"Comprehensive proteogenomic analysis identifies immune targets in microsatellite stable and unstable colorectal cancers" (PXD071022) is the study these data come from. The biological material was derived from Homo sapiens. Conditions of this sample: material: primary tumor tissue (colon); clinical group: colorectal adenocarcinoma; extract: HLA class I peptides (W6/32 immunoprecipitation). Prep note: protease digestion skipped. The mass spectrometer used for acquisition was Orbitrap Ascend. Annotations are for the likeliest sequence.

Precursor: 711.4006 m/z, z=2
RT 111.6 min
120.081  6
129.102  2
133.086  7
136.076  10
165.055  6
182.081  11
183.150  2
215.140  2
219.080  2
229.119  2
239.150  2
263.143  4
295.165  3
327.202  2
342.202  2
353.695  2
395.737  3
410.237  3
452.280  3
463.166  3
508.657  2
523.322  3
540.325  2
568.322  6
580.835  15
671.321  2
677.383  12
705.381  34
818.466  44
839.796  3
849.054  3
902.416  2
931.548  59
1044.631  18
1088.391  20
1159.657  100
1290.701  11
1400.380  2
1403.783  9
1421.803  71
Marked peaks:
* 263.143 = y2
* 568.322 = b5
* 705.381 = b6
* 818.466 = b7
* 931.548 = b8
* 1044.631 = b9
* 1159.657 = b10
* 1290.701 = b11
* 540.325 = a5
* 677.383 = a6
* 1421.803 = parent
* 229.119 = int. LD
* 342.202 = int. LLD
What it could be:
- SPRQVHLLLDML | high
Formula: C63H108N18O17S
Backbone bonds with an ion: 7 of 11
Protein match: Autophagy-related protein 2 homolog B (ATG2B, Q96BY7)
Residues whose order the peaks leave open: S1-V5